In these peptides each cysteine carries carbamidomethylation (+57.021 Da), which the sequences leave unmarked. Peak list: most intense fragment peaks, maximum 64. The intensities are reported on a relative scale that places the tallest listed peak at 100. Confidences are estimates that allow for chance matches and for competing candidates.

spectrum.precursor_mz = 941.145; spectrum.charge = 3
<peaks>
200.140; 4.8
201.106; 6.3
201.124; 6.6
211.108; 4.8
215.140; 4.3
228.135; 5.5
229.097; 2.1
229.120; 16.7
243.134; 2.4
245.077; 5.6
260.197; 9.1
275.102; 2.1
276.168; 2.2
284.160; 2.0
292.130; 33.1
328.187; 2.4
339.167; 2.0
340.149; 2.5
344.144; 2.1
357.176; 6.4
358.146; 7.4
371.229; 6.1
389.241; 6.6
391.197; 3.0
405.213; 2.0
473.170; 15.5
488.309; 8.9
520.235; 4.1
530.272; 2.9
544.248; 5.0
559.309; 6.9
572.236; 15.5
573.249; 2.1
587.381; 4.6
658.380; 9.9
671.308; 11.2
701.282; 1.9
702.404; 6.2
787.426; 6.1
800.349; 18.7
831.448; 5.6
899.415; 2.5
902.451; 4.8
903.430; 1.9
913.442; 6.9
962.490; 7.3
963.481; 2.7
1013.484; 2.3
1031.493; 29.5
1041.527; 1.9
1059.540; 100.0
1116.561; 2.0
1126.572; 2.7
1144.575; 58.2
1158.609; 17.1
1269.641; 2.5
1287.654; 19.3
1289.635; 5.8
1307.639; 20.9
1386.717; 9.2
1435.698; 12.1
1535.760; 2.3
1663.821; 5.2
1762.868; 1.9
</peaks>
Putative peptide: KSTLEVEDEIYQVEVPMEDVVEIK, confident
Modified residues: none | Formula: C124H201N27O45S | Explained intensity: 89% | Precursor neutral mass: 2820.413 Da
Explained peaks: y2+ +IK (260.197), y3+ +E (389.241), y4+ +V (488.309), y5+ +V (587.381), y6+ +D (702.404), y7+ +E (831.448), y8+ +M (962.490), y9+ +P (1059.540), y9++ (530.272), y10+ +V (1158.609), y11+ +E (1287.654), y12+ +V (1386.717), b5+ (559.309), b6+ +V (658.380), b7+ +E (787.426), b8+ +D (902.451), b9+ +E (1031.493), b10+ +I (1144.575), b11+ +Y (1307.639), b12+ +Q (1435.698), b14+ +VE (1663.821), b15+ +V (1762.868), y3-H2O+ (371.229), y9-H2O+ (1041.527), y11-H2O+ (1269.641), b9-H2O+ (1013.484), b10-H2O+ (1126.572), b11-H2O+ (1289.635), int. QV-CO (200.140), int. EV-CO (201.124), int. EV-H2O (211.108), int. TL (215.140), int. QV (228.135), int. EV (229.120), int. LE (243.134), int. ED (245.077), int. YQ (292.130), int. VEV (328.187), int. QVE-H2O (339.167), int. VED (344.144), int. QVE (357.176), int. PME (358.146), int. YQV (391.197), int. IYQ (405.213), int. PMED (473.170), int. PMEDV (572.236), int. PMEDVV (671.308)

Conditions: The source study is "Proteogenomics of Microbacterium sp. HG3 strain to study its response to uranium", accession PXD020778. The sample was prepared from Microbacterium sp. Experimental condition: strain: HG3. The protein sample was treated with trypsin for digestion. MS/MS acquired on Q Exactive HF.